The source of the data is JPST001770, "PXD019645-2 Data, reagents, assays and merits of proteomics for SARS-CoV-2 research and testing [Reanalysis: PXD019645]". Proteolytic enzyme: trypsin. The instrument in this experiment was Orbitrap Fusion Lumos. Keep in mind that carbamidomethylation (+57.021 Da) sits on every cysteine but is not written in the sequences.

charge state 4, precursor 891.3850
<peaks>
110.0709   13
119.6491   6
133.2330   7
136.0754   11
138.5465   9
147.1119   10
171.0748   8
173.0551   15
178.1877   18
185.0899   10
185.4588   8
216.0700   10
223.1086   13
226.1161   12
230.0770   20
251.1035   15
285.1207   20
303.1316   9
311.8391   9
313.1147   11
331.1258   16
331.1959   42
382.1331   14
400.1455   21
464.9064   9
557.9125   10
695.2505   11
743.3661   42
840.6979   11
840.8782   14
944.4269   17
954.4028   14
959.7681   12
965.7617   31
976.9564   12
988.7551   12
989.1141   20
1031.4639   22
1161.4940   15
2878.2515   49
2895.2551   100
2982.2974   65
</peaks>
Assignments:
mz,ion
147.11,y1+ +K
331.20,y3+ +PS
743.37,y7+
944.43,y9+ +SN
1031.46,y10+ +S
840.88,y16++
2895.26,y27+
965.76,y27+++
2982.30,y28+ +S
173.06,b2+ +DG
230.08,b3+ +G
331.13,b4+ +T
2878.25,y27-NH3+
313.11,b4-H2O+
400.15,b5-H2O+
303.13,a4+
185.09,SP internal
223.11,SY-CO internal
226.12,PQ internal
251.10,SY internal
110.07,imm(H)
136.08,imm(Y)
Interpretation: DGGTSYSPQENSHNHSALHSSNSHSSNPSNNPSK
Probability correct: 90%
Alternatives: none
Mods: none; Formula: C142H212N50O59; Explained intensity: 71%; Cleavages seen: 11 of 33; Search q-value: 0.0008; Residues whose order the peaks leave open: D1-G2, S5-Y6, P8-L18, H19-H24, S26-N27, P28-N31, P32-S33